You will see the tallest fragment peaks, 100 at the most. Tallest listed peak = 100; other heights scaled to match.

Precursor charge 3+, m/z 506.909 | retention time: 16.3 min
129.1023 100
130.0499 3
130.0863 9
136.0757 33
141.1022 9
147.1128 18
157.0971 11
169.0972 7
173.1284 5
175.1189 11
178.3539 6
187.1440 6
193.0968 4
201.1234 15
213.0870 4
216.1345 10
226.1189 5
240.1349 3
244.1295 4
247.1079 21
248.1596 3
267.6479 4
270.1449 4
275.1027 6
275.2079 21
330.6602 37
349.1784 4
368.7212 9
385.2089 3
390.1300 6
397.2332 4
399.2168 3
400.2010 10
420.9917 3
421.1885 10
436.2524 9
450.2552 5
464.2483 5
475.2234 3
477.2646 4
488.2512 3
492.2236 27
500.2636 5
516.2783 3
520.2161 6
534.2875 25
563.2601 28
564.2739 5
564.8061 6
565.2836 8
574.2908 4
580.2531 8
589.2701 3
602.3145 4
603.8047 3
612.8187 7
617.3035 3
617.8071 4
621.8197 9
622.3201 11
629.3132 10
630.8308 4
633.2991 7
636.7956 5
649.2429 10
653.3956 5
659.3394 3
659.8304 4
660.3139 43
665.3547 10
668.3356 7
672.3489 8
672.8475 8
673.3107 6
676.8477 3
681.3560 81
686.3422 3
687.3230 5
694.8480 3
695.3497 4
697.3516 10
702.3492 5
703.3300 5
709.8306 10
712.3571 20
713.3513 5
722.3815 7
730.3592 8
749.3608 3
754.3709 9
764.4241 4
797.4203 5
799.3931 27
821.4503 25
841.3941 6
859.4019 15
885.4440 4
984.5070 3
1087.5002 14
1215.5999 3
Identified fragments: 175.1189 = y(1)+, 421.1885 = y(3)+, 492.2236 = y(4)+, 563.2601 = y(5)+, 660.3139 = y(6)+, 330.6602 = y(6)++, 629.3132 = b(5)+, 730.3592 = b(6)+, 859.4019 = b(7)+, 712.3571 = b(6)-H2O+, 841.3941 = b(7)-H2O+, 240.1349 = int. PAA
Candidate sequences:
1. KLEEETEPAAMDR (firm)
Modifications: none
Molecular formula: C62H103N17O25S
Intensity explained: 21%
Organism: Arabidopsis thaliana
Stretches of unproven order: K1-E5, M11-D12

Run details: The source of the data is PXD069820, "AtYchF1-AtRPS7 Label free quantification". The biological source of the sample is Arabidopsis thaliana. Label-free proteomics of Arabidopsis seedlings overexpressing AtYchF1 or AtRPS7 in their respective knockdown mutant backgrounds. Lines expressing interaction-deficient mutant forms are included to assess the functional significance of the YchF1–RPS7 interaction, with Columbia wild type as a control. Conditions of this sample: material: whole seedlings; time: 11 days old. Proteins were proteolysed with trypsin. Instrument used: Orbitrap Fusion Lumos. Fragmentation used: HCD.